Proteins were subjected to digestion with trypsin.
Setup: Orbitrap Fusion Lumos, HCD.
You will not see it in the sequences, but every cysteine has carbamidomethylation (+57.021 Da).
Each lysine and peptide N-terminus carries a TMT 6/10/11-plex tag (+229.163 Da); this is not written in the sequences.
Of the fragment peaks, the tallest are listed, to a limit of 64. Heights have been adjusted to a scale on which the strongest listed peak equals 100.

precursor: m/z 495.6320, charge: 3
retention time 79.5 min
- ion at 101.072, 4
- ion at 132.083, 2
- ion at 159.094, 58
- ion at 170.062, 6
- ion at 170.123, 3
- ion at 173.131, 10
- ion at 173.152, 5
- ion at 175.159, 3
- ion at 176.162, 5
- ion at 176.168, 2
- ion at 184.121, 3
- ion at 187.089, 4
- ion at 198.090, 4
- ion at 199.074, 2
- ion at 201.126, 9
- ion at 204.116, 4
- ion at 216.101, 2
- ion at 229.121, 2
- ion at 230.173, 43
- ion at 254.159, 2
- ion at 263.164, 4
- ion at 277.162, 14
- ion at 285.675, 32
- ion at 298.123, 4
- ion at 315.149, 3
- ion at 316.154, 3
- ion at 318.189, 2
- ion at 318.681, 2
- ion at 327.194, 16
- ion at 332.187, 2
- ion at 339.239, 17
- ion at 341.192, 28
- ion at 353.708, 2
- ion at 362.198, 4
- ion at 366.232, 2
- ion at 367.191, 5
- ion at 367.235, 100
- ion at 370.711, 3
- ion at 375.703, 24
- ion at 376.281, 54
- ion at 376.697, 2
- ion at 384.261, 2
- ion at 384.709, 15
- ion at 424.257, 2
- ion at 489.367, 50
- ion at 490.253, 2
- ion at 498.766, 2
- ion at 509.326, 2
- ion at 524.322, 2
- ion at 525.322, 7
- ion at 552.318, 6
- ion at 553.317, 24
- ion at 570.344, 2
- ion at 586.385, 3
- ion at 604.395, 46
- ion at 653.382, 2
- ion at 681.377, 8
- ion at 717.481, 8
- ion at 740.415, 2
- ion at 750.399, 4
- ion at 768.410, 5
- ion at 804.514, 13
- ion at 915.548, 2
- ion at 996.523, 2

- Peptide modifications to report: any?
  No, there is none to report.

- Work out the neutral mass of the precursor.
  The expression (m/z − 1.00728) × 3 evaluates to 1483.874 Da.

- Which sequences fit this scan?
  1. HWQSLDLK: 0.99

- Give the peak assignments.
  imm. Q = 101.07; imm. W = 159.09; int. SL-CO = 173.13; b1 2+ = 184.12; int. QS-H2O = 198.09; int. SL = 201.13; int. QS = 216.10; int. LD = 229.12; cleaved tag = 230.17; b2 2+ = 277.16; int. WQ = 315.15; int. SLD = 316.15; b3-H2O 2+ = 332.19; a1 = 339.24; b3 2+ = 341.19; b1 = 367.24; b4-H2O 2+ = 375.70; y1 = 376.28; b4 2+ = 384.71; y2 = 489.37; b6-NH3 2+ = 490.25; b6 2+ = 498.77; a2 = 525.32; b2 = 553.32; y3-H2O = 586.39; y3 = 604.40; a3 = 653.38; b3 = 681.38; y4 = 717.48; a4 = 740.42; b4-H2O = 750.40; b4 = 768.41; y5 = 804.51; y6-NH3 = 915.55; b6 = 996.52

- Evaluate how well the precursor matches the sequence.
  The computed m/z is 495.6257; the error is therefore +12.7 ppm.

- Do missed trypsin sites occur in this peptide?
  No missed sites.

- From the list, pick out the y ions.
  y1, y2, y3, y4 and y5.